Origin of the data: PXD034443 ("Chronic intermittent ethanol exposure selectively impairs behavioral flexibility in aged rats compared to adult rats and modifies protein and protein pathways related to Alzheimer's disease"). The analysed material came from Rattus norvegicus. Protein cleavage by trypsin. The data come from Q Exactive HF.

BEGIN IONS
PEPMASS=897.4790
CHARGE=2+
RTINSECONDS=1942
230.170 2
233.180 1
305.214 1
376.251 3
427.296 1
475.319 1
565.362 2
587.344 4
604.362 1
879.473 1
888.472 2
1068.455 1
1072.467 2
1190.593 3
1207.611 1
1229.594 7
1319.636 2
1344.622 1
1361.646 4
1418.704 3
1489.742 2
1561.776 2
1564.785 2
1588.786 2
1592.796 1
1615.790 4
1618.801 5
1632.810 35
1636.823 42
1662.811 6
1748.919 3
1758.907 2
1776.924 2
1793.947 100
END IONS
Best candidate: (+304.21)-AVETTAQSDNK(+304.21) with a sodium ion in place of a proton (+21.982 Da) (unlocalised)
Match confidence: low, 40%
Other possibilities: none close
Fragment assignments: precursor 1793.95, b9 1229.59, y10 1418.70, y8 1190.59, b1 376.25, y9 1319.64, precursor-H2O^2+ 888.47, y2 565.36, intact tag 305.21, b2 475.32, b3 604.36